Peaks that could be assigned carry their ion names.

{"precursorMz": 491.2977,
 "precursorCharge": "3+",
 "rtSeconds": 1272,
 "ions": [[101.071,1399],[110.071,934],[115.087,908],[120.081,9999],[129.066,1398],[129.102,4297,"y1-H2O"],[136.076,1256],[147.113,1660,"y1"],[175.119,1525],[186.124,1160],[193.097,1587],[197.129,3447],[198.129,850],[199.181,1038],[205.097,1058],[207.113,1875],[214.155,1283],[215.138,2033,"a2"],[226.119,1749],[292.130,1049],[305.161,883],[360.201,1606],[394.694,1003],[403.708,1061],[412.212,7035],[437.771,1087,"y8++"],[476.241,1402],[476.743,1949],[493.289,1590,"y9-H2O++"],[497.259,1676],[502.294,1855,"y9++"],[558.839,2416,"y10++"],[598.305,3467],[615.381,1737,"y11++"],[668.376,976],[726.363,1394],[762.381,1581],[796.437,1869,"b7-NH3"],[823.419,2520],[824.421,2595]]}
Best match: EIIIESKLGDVKK
How sure: good
Theoretical neutral mass: 1470.8657 Da
Precursor mass error: +3.7 ppm
Matched intensity: 23%
Backbone bonds with an ion: 5 of 12
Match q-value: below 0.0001
From protein: DNA-directed RNA polymerase subunit beta' (rpoC, F0RA29)
Residues: 1177-1189
Species: Cellulophaga lytica
Precursor neutral mass: 1470.871 Da
Residues the ladder does not order: E1-I2, S6-K12
Another precursor seems to contribute: QINDNHKLSLTSFGAPQTHGQR, charge 5, m/z 490.65; its peaks: y1 175.119, y3 360.201, y4 497.259, y5 598.305, y6 726.363, y7 823.419

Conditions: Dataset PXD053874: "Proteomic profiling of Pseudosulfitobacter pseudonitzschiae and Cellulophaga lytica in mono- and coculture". Organisms in this study: Cellulophaga lytica and Pseudosulfitobacter pseudonitzschiae. Sample conditions: material: cells from agar colonies; medium: RMAR agar (1.2% agar). Digest: trypsin. MS instrument: Orbitrap Exploris 480 | fragmentation: HCD.